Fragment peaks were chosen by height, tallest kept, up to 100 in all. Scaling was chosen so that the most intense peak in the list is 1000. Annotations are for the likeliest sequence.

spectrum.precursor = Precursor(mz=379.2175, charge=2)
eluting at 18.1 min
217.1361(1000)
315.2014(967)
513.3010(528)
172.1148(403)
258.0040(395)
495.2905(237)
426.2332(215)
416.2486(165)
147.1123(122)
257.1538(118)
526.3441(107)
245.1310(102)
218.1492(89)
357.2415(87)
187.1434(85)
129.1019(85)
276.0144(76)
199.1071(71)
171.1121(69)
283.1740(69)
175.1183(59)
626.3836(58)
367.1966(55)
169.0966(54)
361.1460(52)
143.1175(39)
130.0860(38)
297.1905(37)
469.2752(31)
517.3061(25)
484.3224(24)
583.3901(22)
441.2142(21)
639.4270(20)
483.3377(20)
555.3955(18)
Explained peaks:
129.1019 → y1-H2O
130.0860 → y1-NH3
147.1123 → y1
169.0966 → int(PA)
171.1121 → int(PT-CO)
199.1071 → int(PT)
217.1361 → a2
218.1492 → y2
245.1310 → b2
257.1538 → y5 2+
297.1905 → y3-H2O
315.2014 → y3
367.1966 → int(PTPA)
416.2486 → y4
495.2905 → y5-H2O
513.3010 → y5
626.3836 → y6
Peptide candidates:
1. MLPTPAK (99%)
Modified residues: none; Formula: C34H60N8O9S; Precursor mass error: +0.1 ppm; Share of listed intensity explained: 68%; Backbone bonds with an ion: 6 of 6; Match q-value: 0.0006; Order taken from the database: none

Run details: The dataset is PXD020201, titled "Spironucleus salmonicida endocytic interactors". Sample source (organism): Spironucleus salmonicida. Sample conditions: extract: native anti-HA co-immunoprecipitation eluate. Proteolysis was carried out with trypsin. Instrument | Orbitrap Fusion Lumos.